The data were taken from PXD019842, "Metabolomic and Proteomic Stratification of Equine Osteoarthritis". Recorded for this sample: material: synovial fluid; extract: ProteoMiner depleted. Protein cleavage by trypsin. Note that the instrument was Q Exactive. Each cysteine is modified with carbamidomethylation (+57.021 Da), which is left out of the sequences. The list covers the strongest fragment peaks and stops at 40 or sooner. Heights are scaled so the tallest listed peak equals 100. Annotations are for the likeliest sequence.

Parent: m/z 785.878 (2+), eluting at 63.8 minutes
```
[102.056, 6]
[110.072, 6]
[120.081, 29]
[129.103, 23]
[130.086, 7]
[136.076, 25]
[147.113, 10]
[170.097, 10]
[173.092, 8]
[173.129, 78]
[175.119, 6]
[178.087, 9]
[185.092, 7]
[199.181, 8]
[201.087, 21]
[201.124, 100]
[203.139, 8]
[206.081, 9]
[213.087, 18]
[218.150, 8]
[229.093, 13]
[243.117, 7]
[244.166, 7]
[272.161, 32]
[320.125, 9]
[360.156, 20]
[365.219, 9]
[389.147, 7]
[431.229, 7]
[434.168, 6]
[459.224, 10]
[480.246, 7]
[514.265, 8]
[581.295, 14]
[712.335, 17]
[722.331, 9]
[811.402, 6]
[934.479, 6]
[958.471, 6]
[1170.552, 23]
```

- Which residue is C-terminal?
  K = lysine.

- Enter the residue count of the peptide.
  14 residues.

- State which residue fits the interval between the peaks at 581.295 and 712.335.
  The gap comes to 131.040. The residue that fits is methionine (M), residue mass 131.040.

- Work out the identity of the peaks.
  - b2, 201.124
- a2, 173.129
- b3, 272.161
- Imm-F, 120.081
- y10, 1170.552
- y1-18, 129.103
- int(AE), 201.087
- int(PDF), 360.156
- int(PD), 213.087
- y6, 712.335
- y5, 581.295
- y1, 147.113
- int(PDFV), 459.224
- y3, 365.219
- y2, 218.150
- int(AE-28), 173.092
- y1-17, 130.086
- int(PD-28), 185.092
- a3, 244.166
- y4, 480.246
- y7, 811.402
- y8, 958.471
- Imm-E, 102.056

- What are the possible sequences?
  SLAEPDFVMTDFAK
Chance of being right: 99%

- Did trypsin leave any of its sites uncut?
  None.

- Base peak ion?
  The signal at m/z 201.124 is annotated b2: the first 2 residues (SL), charge 1+.

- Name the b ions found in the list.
  b2 and b3.

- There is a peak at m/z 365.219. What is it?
  The peak at m/z 365.219 is assigned to y3, which represents the last 3 residues (FAK), charge 1+.